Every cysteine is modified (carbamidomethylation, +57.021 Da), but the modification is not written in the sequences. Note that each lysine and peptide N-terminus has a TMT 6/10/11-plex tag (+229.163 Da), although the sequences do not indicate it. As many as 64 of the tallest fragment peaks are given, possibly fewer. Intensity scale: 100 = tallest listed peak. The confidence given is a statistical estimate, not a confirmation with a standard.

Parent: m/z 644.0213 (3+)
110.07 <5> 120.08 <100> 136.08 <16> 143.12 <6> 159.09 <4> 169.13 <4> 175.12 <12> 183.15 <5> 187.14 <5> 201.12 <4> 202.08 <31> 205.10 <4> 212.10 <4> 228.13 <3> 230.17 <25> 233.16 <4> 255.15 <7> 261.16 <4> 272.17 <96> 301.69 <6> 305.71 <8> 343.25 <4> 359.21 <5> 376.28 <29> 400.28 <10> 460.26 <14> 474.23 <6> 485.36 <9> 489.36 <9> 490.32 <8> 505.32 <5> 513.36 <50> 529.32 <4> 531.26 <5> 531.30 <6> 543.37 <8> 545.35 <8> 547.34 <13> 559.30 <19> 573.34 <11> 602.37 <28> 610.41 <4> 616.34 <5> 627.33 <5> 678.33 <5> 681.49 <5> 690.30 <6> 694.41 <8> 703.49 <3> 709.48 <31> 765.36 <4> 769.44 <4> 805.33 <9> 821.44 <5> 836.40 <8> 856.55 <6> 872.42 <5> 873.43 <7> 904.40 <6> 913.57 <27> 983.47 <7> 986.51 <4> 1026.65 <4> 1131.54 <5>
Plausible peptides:
  LGIPVFGIVDTN(+0.98)SDPR [fairly high]
PTMs: deamidation on N12
Chemical formula: C84[13C]4H141N20[15N]O27
Error: +0.5 ppm
Bonds covered: 13 of 15
Stretches of unproven order: T11-N12, S13-D14
Assignments: [(175.12, "y1"), (272.17, "y2"), (474.23, "y4"), (690.30, "y6"), (805.33, "y7"), (904.40, "y8"), (343.25, "b1"), (400.28, "b2"), (513.36, "b3"), (610.41, "b4"), (709.48, "b5"), (856.55, "b6"), (913.57, "b7"), (1026.65, "b8"), (255.15, "y2-17"), (485.36, "a3"), (681.49, "a5"), (205.10, "internal-FG"), (120.08, "imm. F"), (230.17, "whole tag")]

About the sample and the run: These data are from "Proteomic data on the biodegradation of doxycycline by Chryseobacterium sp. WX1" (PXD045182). The biological source of the sample is Chryseobacterium sp. P567. Conditions of this sample: strain: WX1; material: cells; time: 24 h; medium: doxycycline degradation medium. The protease here was trypsin. Instrument and fragmentation method: Orbitrap Exploris 480, HCD.